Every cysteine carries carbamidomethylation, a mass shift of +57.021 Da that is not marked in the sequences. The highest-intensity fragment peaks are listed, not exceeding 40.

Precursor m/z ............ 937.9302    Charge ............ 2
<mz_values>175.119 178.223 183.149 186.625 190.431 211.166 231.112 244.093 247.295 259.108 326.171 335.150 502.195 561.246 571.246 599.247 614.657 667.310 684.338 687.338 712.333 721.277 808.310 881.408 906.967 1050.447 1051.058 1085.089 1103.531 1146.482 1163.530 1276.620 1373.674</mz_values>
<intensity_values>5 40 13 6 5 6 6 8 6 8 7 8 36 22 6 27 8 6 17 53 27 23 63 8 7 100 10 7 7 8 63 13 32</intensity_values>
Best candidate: [Gln->pyro-Glu]-QFENPIIK[GG]SCPECR [99%]
Elemental formula: C79H123N23O26S2; Intensity explained: 77%; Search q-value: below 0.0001; Organism: Homo sapiens
Fragment matches: 175.119 (y1), 231.112 (a2), 244.093 (internal-EN), 259.108 (b2), 335.150 (y2), 502.195 (b4), 561.246 (y4), 599.247 (b5), 684.338 (a6), 687.338 (y10(2+)), 712.333 (b6), 721.277 (y5), 808.310 (y6), 1050.447 (y7), 1163.530 (y8), 1276.620 (y9), 1373.674 (y10)

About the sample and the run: Species of origin: Homo sapiens. Sample conditions: strain: HEK293T; material: cells; genotype: mysterin RZ finger mutant (H4509A) overexpression; extract: K-ε-GG ubiquitin remnant peptide enrichment. The enzyme used for digestion was trypsin. The instrument in this experiment was Orbitrap Fusion Lumos; ions were fragmented by HCD.